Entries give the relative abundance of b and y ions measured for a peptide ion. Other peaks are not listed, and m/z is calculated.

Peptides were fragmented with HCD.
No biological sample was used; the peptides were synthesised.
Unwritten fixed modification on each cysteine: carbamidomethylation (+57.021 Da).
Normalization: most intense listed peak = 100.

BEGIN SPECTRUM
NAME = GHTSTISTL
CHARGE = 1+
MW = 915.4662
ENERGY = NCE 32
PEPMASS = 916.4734
195.088 ... 100 "b2" | 296.135 ... 94 "b3" | 383.167 ... 25 "b4" | 484.215 ... 50 "b5" |
597.299 ... 54 "b6" | 684.331 ... 22 "b7" | 785.379 ... 10 "b8"
END SPECTRUM

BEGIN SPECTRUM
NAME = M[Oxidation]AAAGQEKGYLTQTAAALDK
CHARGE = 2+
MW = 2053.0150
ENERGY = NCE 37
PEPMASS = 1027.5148
147.113 ... 37 "y1" | 219.080 ... 100 "b2" | 262.140 ... 78 "y2" | 290.117 ... 65 "b3" |
361.154 ... 23 "b4" | 375.224 ... 48 "y3" | 446.261 ... 54 "y4" | 517.298 ... 39 "y5" |
588.335 ... 25 "y6" | 689.383 ... 23 "y7" | 690.380 ... 13 "y13^2" | 817.441 ... 9 "y8" |
918.479 ... 38 "y18^2" | 918.489 ... 38 "y9" | 1023.456 ... 9 "b10" | 1031.573 ... 19 "y10" |
1237.588 ... 9 "b12" | 1251.658 ... 32 "y12" | 1379.753 ... 13 "y13"
END SPECTRUM

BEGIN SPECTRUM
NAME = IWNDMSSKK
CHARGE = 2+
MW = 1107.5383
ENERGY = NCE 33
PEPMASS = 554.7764
147.113 ... 15 "y1" | 275.208 ... 6 "y2" | 300.171 ... 26 "b2" | 362.240 ... 6 "y3" |
405.195 ... 1 "y7^2" | 414.214 ... 2 "b3" | 449.272 ... 9 "y4" | 498.234 ... 23 "y8^2" |
529.241 ... 2 "b4" | 580.312 ... 16 "y5" | 695.339 ... 18 "y6" | 809.382 ... 100 "y7" |
962.440 ... 2 "b8" | 995.461 ... 44 "y8"
END SPECTRUM

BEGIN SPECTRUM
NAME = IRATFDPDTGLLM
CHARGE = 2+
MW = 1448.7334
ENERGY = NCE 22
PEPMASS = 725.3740
150.058 ... 11 "y1" | 263.142 ... 67 "y2" | 270.192 ... 2 "b2" | 341.230 ... 1 "b3" |
376.226 ... 2 "y3" | 433.248 ... 3 "y4" | 442.277 ... 2 "b4" | 509.254 ... 3 "b9^2" |
534.296 ... 4 "y5" | 537.764 ... 26 "b10^2" | 589.346 ... 5 "b5" | 594.306 ... 100 "b11^2" |
649.323 ... 1 "y6" | 650.848 ... 91 "b12^2" | 704.373 ... 21 "b6" | 746.375 ... 11 "y7" |
801.425 ... 1 "b7" | 861.402 ... 2 "y8" | 916.452 ... 6 "b8" | 1008.471 ... 1 "y9" |
1017.500 ... 5 "b9" | 1074.521 ... 22 "b10" | 1109.518 ... 1 "y10" | 1180.555 ... 1 "y11" |
1187.605 ... 61 "b11" | 1300.690 ... 5 "b12"
END SPECTRUM

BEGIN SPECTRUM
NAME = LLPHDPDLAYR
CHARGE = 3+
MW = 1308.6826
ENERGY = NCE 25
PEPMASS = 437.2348
175.119 ... 13 "y1" | 227.175 ... 22 "b2" | 338.182 ... 9 "y2" | 367.695 ... 6 "y6^2" |
409.219 ... 18 "y3" | 425.209 ... 5 "y7^2" | 493.738 ... 17 "y8^2" | 522.303 ... 9 "y4" |
542.265 ... 100 "y9^2" | 598.807 ... 12 "y10^2" | 734.383 ... 21 "y6" | 849.410 ... 11 "y7"
END SPECTRUM